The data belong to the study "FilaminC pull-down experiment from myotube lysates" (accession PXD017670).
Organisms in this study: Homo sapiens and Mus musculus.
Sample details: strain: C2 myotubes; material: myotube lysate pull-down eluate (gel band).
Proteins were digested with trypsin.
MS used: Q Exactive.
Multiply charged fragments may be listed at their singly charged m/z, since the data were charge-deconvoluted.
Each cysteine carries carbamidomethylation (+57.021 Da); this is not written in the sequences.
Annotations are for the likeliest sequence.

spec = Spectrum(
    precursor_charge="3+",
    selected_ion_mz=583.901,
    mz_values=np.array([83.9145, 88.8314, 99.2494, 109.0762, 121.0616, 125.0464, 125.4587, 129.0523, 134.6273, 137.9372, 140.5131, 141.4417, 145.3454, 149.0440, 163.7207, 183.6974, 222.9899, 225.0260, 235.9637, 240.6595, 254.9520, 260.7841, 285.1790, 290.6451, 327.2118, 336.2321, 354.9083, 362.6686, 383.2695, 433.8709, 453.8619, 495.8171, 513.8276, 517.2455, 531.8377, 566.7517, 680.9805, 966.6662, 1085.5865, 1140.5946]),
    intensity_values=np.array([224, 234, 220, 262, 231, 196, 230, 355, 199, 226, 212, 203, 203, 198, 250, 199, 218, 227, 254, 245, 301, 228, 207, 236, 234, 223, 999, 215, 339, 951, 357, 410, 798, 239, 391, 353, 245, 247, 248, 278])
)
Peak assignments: 566.7517 is y8^2+
Candidate sequences:
- M[+15.9949]WM[+15.9949]HCCWAWPPR | tentative, 55%